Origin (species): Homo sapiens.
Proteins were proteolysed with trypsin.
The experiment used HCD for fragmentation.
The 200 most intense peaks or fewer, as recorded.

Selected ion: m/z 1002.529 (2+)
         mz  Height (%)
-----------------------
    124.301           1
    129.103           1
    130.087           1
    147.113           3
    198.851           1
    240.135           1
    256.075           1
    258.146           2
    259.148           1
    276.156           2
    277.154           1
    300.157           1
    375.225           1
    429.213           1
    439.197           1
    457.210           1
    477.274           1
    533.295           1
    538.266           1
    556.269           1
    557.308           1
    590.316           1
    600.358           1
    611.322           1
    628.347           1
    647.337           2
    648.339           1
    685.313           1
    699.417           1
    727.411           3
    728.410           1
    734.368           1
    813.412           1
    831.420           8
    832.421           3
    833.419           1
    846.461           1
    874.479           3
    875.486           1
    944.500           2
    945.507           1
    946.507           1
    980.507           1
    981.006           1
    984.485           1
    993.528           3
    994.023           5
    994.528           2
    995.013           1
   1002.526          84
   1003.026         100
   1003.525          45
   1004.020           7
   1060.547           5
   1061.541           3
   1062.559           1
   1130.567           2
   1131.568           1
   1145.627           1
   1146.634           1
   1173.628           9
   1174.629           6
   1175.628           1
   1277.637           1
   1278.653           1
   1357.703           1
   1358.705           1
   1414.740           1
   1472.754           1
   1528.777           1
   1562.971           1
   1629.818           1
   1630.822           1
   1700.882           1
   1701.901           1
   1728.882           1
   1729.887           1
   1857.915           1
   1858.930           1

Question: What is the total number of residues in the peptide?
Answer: The peptide is 20 residues long.

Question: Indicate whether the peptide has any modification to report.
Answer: Yes, this peptide has acetylation on the N-terminus.

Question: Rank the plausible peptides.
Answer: (+42.01)-ASVTRAVFGELPSGGGTVEK
Estimated confidence: almost certain, 99%
Other contenders: none close

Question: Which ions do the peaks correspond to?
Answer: y1-H2O (129.10) | y1-NH3 (130.09) | y1 (147.11) | y2-H2O (258.15) | y2-H2O isotope (259.15) | y2 (276.16) | b3 (300.16) | y3 (375.23) | y5 (533.30) | b5 (557.31) | y6 (590.32) | b6-NH3 (611.32) | b6 (628.35) | y7 (647.34) | y7 isotope (648.34) | a7 (699.42) | b7 (727.41) | b7 isotope (728.41) | y8 (734.37) | y9-H2O (813.41) | y9 (831.42) | y9 isotope (832.42) | y9 2nd isotope (833.42) | b8 (874.48) | b8 isotope (875.49) | y10 (944.50) | y10 isotope (945.51) | y10 2nd isotope (946.51) | prec-H2O^2 (993.53) | prec-NH3^2 (994.02) | prec-NH3^2 isotope (994.53) | prec^2 (1002.53) | prec^2 isotope (1003.03) | prec^2 2nd isotope (1003.53) | prec^2 3rd isotope (1004.02) | b10 (1060.55) | b10 isotope (1061.54) | y12 (1130.57) | y12 isotope (1131.57) | a11 (1145.63) | a11 isotope (1146.63) | b11 (1173.63) | b11 isotope (1174.63) | b11 2nd isotope (1175.63) | y13 (1277.64) | b13 (1357.70) | b13 isotope (1358.71) | b14 (1414.74) | b16 (1528.78) | b17 (1629.82) | b17 isotope (1630.82) | b18 (1728.88) | b18 isotope (1729.89) | b19 (1857.92) | b19 isotope (1858.93)

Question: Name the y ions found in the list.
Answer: y1, y2, y3, y5, y6, y7, y8, y9, y10, y12 and y13.

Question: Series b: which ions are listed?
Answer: b3, b5, b6, b7, b8, b10, b11, b13, b14, b16, b17, b18 and b19.

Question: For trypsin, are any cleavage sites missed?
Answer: Yes; the enzyme missed 1, after R5.

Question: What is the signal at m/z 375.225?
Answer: The peak at m/z 375.225 is y3: the last 3 residues (VEK), charge 1+.